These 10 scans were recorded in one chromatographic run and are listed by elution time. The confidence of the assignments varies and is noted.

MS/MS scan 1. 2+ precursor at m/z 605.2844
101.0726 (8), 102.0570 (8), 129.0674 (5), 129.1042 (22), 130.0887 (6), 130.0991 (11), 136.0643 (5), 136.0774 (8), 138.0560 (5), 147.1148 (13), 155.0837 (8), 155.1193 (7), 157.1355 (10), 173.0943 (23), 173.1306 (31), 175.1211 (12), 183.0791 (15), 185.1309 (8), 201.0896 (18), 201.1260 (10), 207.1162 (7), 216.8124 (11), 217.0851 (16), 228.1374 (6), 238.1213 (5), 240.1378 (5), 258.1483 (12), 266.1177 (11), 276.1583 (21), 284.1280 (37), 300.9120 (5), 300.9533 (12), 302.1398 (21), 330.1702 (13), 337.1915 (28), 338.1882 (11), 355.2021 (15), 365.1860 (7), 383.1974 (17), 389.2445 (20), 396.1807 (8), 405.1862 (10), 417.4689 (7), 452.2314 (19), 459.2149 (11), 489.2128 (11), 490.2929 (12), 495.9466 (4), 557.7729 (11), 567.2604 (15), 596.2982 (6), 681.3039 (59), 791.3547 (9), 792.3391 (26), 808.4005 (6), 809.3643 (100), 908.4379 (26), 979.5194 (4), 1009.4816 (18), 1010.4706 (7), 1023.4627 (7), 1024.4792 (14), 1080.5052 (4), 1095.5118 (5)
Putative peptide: EATVQNDNYR [99%]
Neutral mass: 1208.554 Da
Cleavage: one end was not made by the enzyme
Ions assigned:
| m/z | ion |
|---|---|
| 101.07 | imm(Q) |
| 102.06 | a1 |
| 136.08 | imm(Y) |
| 173.09 | a2 |
| 173.13 | int TV-CO |
| 175.12 | y1 |
| 183.08 | b2-H2O |
| 201.09 | b2 |
| 201.13 | int TV |
| 228.14 | int VQ |
| 284.13 | b3-H2O |
| 302.14 | b3 |
| 338.19 | y2 |
| 383.20 | b4-H2O |
| 396.18 | y6-H2O++ |
| 405.19 | y6++ |
| 452.23 | y3 |
| 567.26 | y4 |
| 681.30 | y5 |
| 791.35 | y6-H2O |
| 792.34 | y6-NH3 |
| 809.36 | y6 |
| 908.44 | y7 |
| 1009.48 | y8 |

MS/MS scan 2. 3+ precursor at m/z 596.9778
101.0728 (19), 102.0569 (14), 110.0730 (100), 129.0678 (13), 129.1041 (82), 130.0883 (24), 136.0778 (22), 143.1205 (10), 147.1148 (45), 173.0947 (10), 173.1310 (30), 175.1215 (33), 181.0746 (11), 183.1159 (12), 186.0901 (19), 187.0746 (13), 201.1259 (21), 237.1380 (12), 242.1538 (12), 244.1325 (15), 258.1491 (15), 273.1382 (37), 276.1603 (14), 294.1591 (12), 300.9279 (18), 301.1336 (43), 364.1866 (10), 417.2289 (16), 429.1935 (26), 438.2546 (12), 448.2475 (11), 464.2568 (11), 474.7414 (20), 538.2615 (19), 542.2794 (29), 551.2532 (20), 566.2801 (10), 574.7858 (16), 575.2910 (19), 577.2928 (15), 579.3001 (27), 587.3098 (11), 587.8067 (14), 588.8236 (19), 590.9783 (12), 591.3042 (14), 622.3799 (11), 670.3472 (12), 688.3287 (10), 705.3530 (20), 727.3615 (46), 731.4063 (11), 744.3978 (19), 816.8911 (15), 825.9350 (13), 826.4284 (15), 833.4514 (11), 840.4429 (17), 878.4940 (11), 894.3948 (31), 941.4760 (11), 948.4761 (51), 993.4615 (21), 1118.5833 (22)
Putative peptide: HYGALQGLN(deam)KQETAEK via the M+1 peak [90%]
Neutral mass: 1787.912 Da (M+1 peak)
Ions assigned:
| m/z | ion |
|---|---|
| 101.07 | imm(Q) |
| 102.06 | imm(E) |
| 110.07 | imm(H) |
| 129.07 | int GA |
| 129.10 | y1-H2O |
| 130.09 | y1-NH3 |
| 136.08 | imm(Y) |
| 147.11 | y1 |
| 173.09 | int TA |
| 186.09 | int QG |
| 242.15 | int LQ |
| 244.13 | int N(deam)K |
| 258.15 | y2-H2O |
| 273.14 | a2 |
| 276.16 | y2 |
| 301.13 | b2 |
| 364.19 | b7++ |
| 417.23 | y7++ |
| 429.19 | b4 |
| 448.25 | y4 |
| 474.74 | y8++ |
| 542.28 | b5 |
| 577.29 | y5 |
| 670.35 | b6 |
| 688.33 | y6-NH3 |
| 705.35 | y6 |
| 727.36 | b7 |
| 744.40 | y14++ |
| 825.94 | y15++ |
| 833.45 | y7 |
| 840.44 | b8 |
| 948.48 | y8 |
| 1118.58 | y10 |

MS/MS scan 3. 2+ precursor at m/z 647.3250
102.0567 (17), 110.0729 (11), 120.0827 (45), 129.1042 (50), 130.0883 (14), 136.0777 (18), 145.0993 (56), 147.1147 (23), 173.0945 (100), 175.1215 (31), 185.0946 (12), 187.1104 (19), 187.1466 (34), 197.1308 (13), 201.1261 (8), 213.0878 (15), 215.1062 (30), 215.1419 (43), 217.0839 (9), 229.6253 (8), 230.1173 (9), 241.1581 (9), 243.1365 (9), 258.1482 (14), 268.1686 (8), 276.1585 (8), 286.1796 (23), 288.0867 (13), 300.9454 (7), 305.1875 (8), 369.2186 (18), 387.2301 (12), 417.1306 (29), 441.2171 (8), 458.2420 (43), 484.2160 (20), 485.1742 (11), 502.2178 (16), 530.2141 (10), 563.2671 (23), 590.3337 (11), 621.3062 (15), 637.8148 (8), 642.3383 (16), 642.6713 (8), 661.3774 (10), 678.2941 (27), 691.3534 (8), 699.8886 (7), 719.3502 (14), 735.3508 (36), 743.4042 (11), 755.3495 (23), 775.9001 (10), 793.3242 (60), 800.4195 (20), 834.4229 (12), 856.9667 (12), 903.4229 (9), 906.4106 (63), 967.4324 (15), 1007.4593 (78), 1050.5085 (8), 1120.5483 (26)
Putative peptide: TALTLDDC(cam)VER via the M+1 peak [99%]
Neutral mass: 1292.635 Da (M+1 peak)
Ions assigned:
| m/z | ion |
|---|---|
| 102.06 | imm(E) |
| 145.10 | a2 |
| 173.09 | b2 |
| 175.12 | y1 |
| 268.17 | b3-H2O |
| 286.18 | b3 |
| 369.22 | b4-H2O |
| 387.23 | b4 |
| 563.27 | y4 |
| 637.81 | precursor-H2O++ |
| 678.29 | y5 |
| 793.32 | y6 |
| 906.41 | y7 |
| 1007.46 | y8 |
| 1120.55 | y9 |

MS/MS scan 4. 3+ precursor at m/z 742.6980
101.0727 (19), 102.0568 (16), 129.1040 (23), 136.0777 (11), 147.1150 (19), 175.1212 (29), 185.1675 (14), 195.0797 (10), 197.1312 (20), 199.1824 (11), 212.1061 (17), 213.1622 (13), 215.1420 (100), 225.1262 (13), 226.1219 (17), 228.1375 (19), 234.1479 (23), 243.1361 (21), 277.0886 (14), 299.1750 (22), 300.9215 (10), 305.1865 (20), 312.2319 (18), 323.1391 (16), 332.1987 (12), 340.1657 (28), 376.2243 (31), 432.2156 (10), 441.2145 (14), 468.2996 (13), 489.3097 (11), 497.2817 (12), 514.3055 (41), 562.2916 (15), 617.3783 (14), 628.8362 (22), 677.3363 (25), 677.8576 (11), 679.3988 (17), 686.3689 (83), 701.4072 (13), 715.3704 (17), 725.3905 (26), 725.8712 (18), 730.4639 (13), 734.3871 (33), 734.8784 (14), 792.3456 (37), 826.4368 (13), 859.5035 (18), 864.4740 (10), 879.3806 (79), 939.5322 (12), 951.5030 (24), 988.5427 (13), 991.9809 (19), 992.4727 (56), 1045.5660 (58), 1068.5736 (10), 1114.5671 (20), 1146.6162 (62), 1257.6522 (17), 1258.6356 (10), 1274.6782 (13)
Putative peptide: EIGTDKVTLEM(ox)LSDDTENAK via the M+1 peak [90%]
Neutral mass: 2225.072 Da (M+1 peak)
Ions assigned:
| m/z | ion |
|---|---|
| 102.06 | a1 |
| 129.10 | y1-H2O |
| 147.12 | y1 |
| 215.14 | a2 |
| 225.13 | b2-H2O |
| 243.14 | b2 |
| 332.20 | y3 |
| 562.29 | y5 |
| 725.39 | b7-H2O |
| 792.35 | y7 |
| 826.44 | b8-H2O |
| 879.38 | y8 |
| 939.53 | b9-H2O |
| 991.98 | y18++ |
| 992.47 | y9 |
| 1068.57 | b10-H2O |

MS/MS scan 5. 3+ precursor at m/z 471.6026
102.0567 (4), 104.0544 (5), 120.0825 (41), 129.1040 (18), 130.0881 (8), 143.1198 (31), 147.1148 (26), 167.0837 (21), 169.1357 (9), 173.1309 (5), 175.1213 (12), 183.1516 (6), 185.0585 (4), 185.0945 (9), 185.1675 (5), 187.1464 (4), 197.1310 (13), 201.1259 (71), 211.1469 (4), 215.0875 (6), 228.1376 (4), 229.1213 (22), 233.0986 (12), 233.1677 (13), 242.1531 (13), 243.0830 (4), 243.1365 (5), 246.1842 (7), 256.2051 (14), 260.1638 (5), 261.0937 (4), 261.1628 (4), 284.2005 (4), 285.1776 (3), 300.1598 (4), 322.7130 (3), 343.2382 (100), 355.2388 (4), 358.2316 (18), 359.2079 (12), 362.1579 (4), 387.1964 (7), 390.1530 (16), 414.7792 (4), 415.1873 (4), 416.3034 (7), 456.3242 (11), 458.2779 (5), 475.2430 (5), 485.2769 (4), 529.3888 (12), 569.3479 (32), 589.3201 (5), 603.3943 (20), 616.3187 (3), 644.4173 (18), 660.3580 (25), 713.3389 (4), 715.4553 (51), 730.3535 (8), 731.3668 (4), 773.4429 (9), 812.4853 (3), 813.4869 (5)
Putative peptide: KLGDAMNIPLPSR via the M+1 peak [75%]; alternatively none of these [25%]
Neutral mass: 1411.786 Da (M+1 peak)
Ions assigned:
| m/z | ion |
|---|---|
| 104.05 | imm(M) |
| 175.12 | y1 |
| 228.14 | y4-NH3++ |
| 285.18 | y5++ |
| 359.21 | y3 |
| 485.28 | b5 |
| 569.35 | y5 |
| 616.32 | b6 |
| 713.34 | b7-NH3 |
| 730.35 | b7 |

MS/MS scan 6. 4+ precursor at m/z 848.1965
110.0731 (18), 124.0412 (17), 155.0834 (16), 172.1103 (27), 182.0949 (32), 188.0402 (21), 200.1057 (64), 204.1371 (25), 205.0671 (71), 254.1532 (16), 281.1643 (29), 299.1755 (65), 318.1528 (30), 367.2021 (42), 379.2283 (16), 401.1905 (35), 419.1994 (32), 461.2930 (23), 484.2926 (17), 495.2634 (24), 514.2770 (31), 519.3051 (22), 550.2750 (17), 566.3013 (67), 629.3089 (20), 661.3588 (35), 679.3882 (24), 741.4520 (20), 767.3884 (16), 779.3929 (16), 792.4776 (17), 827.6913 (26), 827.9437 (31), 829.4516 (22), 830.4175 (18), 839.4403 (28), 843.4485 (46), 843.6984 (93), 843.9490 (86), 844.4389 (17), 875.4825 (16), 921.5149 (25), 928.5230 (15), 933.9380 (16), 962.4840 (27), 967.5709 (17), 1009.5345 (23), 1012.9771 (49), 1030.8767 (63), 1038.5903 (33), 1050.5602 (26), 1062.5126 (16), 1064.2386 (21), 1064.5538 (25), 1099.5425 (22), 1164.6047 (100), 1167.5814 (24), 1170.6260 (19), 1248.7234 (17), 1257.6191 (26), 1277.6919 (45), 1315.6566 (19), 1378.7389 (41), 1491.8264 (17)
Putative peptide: QAVPLIHPQAPLVGTGM(ox)EYISAHDSGAALIC(cam)R via the M+1 peak [90%]
Neutral mass: 3388.757 Da (M+1 peak)
Ions assigned:
| m/z | ion |
|---|---|
| 110.07 | imm(H) |
| 172.11 | a2 |
| 182.09 | b2-H2O |
| 200.11 | b2 |
| 281.16 | y4++ |
| 299.18 | b3 |
| 461.29 | int PLIH |
| 519.31 | b10-H2O++ |
| 550.28 | y10++ |
| 629.31 | y12++ |
| 741.45 | b7-H2O |
| 767.39 | y14++ |
| 829.45 | y8-H2O |
| 843.45 | precursor-H2O++++ |
| 843.70 | precursor-H2O++++ iso1 |
| 843.95 | precursor-H2O++++ iso2 |
| 933.94 | y17++ |
| 962.48 | y9 |
| 1012.98 | y19++ |
| 1030.88 | y29+++ |
| 1038.59 | b10-NH3 |
| 1062.51 | y20++ |
| 1099.54 | y10 |
| 1167.58 | y22++ |
| 1248.72 | b12-NH3 |
| 1257.62 | y12 |
| 1315.66 | y25++ |

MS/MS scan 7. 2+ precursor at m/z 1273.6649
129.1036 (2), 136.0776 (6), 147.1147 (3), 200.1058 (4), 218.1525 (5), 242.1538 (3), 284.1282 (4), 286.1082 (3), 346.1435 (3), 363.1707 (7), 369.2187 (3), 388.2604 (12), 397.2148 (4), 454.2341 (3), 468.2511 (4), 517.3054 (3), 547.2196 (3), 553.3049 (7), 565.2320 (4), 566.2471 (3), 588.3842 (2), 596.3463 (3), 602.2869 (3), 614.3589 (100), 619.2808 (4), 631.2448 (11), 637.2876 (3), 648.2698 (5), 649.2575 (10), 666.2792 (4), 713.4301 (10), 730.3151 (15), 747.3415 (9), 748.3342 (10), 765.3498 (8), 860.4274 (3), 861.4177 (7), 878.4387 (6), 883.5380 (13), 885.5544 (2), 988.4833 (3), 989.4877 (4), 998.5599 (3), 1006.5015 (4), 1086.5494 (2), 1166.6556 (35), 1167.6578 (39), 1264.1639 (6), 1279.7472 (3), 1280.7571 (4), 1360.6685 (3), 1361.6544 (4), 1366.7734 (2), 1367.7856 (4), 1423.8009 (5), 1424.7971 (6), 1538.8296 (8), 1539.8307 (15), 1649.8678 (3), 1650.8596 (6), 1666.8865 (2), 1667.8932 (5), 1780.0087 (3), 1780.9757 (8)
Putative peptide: QAYSDTVLQN(deam)GSIPADGLVPEGLAK via the M+2 peak [90%]
Neutral mass: 2545.315 Da (M+2 peak)
Ions assigned:
| m/z | ion |
|---|---|
| 129.10 | y1-H2O |
| 136.08 | imm(Y) |
| 147.11 | y1 |
| 200.11 | b2 |
| 218.15 | y2 |
| 242.15 | int LQ |
| 284.13 | int PAD |
| 346.14 | b3-NH3 |
| 363.17 | b3 |
| 369.22 | int SIPA |
| 388.26 | y4 |
| 397.21 | int IPAD |
| 454.23 | int PADGL |
| 468.25 | int PEGLA |
| 517.31 | y5 |
| 547.22 | b5-H2O |
| 553.30 | int PADGLV |
| 565.23 | b5 |
| 596.35 | y6-H2O |
| 614.36 | y6 |
| 648.27 | b6-H2O |
| 649.26 | b6-NH3 |
| 666.28 | b6 |
| 713.43 | y7 |
| 747.34 | b7-H2O |
| 765.35 | b7 |
| 860.43 | b8-H2O |
| 861.42 | b8-NH3 |
| 878.44 | b8 |
| 883.54 | y9 |
| 988.48 | b9-H2O |
| 989.49 | b9-H2O iso1 |
| 998.56 | y10 |
| 1006.50 | b9 |
| 1166.66 | y12 |
| 1167.66 | y12 iso1 |
| 1279.75 | y13 |
| 1280.76 | y13 iso1 |
| 1360.67 | b13-H2O |
| 1366.77 | y14 |
| 1367.79 | y14 iso1 |
| 1423.80 | y15 |
| 1424.80 | y15 iso1 |
| 1538.83 | y16 |
| 1539.83 | y16 iso1 |
| 1649.87 | y17-NH3 |
| 1650.86 | y17-NH3 iso1 |
| 1666.89 | y17 |
| 1667.89 | y17 iso1 |

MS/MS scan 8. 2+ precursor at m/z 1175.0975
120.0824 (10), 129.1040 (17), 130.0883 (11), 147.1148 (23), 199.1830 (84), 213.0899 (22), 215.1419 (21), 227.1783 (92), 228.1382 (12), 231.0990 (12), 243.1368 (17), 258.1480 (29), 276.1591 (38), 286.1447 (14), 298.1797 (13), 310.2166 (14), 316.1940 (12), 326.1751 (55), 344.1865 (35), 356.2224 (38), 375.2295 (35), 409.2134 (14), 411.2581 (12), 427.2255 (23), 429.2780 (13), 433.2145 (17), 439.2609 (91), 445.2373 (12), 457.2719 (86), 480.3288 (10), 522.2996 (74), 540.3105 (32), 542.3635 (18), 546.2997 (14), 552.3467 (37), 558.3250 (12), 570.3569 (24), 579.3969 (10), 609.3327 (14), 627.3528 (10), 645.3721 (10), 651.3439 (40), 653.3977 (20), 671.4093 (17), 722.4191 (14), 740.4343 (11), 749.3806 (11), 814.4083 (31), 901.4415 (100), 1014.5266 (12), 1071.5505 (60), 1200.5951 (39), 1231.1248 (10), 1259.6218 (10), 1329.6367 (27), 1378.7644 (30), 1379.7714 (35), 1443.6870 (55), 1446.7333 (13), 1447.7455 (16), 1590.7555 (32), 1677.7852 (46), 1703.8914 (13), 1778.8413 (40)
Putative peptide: IIETLTSFNEEGISYEFVEK via the M+1 peak [99%]
Neutral mass: 2348.180 Da (M+1 peak)
Ions assigned:
| m/z | ion |
|---|---|
| 120.08 | imm(F) |
| 129.10 | y1-H2O |
| 130.09 | y1-NH3 |
| 147.11 | y1 |
| 199.18 | a2 |
| 213.09 | int ET-H2O |
| 215.14 | int TL |
| 227.18 | b2 |
| 231.10 | int ET |
| 243.14 | int IE |
| 258.15 | y2-H2O |
| 276.16 | y2 |
| 326.18 | int IET-H2O |
| 344.19 | int IET |
| 356.22 | b3 |
| 375.23 | y3 |
| 429.28 | a4 |
| 439.26 | b4-H2O |
| 445.24 | int ETLT |
| 457.27 | b4 |
| 522.30 | y4 |
| 542.36 | a5 |
| 552.35 | b5-H2O |
| 570.36 | b5 |
| 651.34 | y5 |
| 653.40 | b6-H2O |
| 671.41 | b6 |
| 740.43 | b7-H2O |
| 814.41 | y6 |
| 901.44 | y7 |
| 1014.53 | y8 |
| 1071.55 | y9 |
| 1200.60 | y10 |
| 1259.62 | b11-H2O |
| 1329.64 | y11 |
| 1443.69 | y12 |
| 1447.75 | b13 |
| 1590.76 | y13 |
| 1677.79 | y14 |
| 1778.84 | y15 |

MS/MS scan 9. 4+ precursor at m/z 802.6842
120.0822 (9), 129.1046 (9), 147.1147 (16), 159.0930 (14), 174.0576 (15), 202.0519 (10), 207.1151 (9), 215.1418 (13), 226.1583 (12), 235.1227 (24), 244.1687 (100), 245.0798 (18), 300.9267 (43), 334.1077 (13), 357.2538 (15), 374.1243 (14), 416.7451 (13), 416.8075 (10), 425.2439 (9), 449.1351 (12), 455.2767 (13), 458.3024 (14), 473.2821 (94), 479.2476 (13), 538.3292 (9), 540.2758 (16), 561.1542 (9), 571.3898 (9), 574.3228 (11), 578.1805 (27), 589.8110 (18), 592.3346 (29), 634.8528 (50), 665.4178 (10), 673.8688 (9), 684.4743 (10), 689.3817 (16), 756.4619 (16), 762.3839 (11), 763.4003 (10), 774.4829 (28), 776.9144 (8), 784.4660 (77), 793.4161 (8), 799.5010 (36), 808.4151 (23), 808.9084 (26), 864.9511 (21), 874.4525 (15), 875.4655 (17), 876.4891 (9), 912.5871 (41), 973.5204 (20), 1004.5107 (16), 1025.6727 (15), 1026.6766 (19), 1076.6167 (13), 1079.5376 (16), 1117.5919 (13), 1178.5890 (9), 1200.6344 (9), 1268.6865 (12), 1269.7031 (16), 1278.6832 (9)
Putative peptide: DMVQNHILQVVSLLAM(ox)EPPTELKDEAIR via the M+2 peak [55%]; alternatively none of these [45%]
Neutral mass: 3206.708 Da (M+2 peak)
Ions assigned:
| m/z | ion |
|---|---|
| 540.28 | b9++ |
| 589.81 | b10++ |
| 634.85 | y11++ |
| 808.42 | y14++ |
| 864.95 | y15++ |
| 973.52 | y8 |
| 1079.54 | b9 |
| 1178.59 | b10 |
| 1268.69 | y11 |

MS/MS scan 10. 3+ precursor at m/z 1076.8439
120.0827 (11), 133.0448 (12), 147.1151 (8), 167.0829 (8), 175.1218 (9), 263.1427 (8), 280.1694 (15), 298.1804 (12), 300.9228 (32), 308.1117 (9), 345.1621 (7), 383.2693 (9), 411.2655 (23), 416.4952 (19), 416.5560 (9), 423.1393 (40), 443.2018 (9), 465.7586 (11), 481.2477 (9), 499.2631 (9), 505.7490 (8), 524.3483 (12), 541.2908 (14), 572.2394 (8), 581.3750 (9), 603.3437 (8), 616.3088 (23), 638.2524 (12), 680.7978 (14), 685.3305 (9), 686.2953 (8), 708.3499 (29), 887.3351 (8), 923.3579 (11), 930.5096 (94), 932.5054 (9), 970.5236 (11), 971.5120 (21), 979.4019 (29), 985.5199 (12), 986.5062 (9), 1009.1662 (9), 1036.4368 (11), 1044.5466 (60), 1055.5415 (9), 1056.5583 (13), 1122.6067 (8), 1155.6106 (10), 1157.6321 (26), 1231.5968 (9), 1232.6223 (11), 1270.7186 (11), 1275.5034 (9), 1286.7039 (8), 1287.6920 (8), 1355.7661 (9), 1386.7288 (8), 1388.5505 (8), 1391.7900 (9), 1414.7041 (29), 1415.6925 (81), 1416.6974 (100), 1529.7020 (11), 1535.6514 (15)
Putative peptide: IAC(cam)DFC(cam)QEHNLFC(cam)FDLLNPMVDEIVK via the M+1 peak [90%]
Neutral mass: 3227.510 Da (M+1 peak)
Ions assigned:
| m/z | ion |
|---|---|
| 120.08 | imm(F) |
| 133.04 | imm(C(cam)) |
| 147.12 | y1 |
| 345.16 | b3 |
| 423.14 | int C(cam)DF |
| 443.20 | int PMVD |
| 465.76 | y8++ |
| 572.24 | int PMVDE |
| 603.34 | y5 |
| 638.25 | b10++ |
| 685.33 | int PMVDEI |
| 686.30 | b11-NH3++ |
| 930.51 | y8 |
| 979.40 | b15++ |
| 1044.55 | y9 |
| 1157.63 | y10 |
| 1270.72 | y11 |
| 1275.50 | b10 |
| 1535.65 | b12 |

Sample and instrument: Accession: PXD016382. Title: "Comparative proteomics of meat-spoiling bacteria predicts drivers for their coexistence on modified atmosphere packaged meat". Sample conditions: material: bacterial cells; medium: meat simulation medium; time: exponential growth phase. Protease for the digest: trypsin. The spectra come from Q Exactive HF-X, and fragmentation was by HCD.